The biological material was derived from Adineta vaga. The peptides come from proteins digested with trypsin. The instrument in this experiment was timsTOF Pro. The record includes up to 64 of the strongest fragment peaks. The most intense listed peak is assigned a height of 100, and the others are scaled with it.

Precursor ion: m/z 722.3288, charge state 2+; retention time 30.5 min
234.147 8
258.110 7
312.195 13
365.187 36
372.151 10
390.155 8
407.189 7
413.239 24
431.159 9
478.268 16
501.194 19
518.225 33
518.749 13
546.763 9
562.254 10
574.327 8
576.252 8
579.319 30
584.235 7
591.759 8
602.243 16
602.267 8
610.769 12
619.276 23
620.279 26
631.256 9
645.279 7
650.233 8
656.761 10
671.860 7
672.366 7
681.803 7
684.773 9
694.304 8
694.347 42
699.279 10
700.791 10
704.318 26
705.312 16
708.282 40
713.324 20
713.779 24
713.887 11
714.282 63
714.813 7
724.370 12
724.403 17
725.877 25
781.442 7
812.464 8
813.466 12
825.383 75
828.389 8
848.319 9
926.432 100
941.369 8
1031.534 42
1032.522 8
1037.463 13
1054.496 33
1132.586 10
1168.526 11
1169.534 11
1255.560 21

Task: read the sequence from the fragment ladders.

From precursor m/z 722.3288 and charge 2+, the neutral mass comes to 1442.643 Da.

With water plus a proton (19.018) as the starting point, the y ladder from the C-terminus reads:
y2 234.147: +215.129 = a mass that would fit K + S
y3 365.187: +131.040 = M
y4 478.268: +113.081 = L/I
y5 579.319: +101.051 = T
y6 694.347: +115.028 = D
y7 825.383: +131.036 = M
y8 926.432: +101.049 = T
y9 1054.496: +128.064 = Q
y10 1168.526: +114.030 = N
y11 1255.560: +87.034 = S
Gap between the last y ion and the whole peptide (MH+): 188.09 = a mass that would fit S + T

b series, read from the N-terminus, beginning at a proton (1.007):
b(n) 390.155: +389.148 = a gap, not read here
b(n) 518.225: +128.070 = Q
b(n) 619.276: +101.051 = T

These singly charged ions give only part of the sequence: {188.09}SNQTMDTLM{215.129}. Read L as L or I.

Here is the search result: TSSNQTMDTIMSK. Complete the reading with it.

Gap 188.09 -> TS (188.080)
Gap 215.129 -> SK (215.127)
The whole peptide comes to 1442.638 Da, against 1442.643 measured.

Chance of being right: 0.99
Annotated peaks: y2 (234.147) | b3-H2O (258.110) | y3 (365.187) | b4-H2O (372.151) | b4 (390.155) | y4 (478.268) | b5-NH3 (501.194) | b5 (518.225) | y9-H2O(2+) (518.749) | y10-NH3(2+) (576.252) | y5 (579.319) | b6-NH3 (602.243) | b6 (619.276) | y6 (694.347) | prec-H2O(2+) (713.324) | y7 (825.383) | b8-NH3 (848.319) | y8 (926.432) | y9-NH3 (1037.463) | y9 (1054.496) | y10 (1168.526) | y10+i (1169.534) | y11 (1255.560)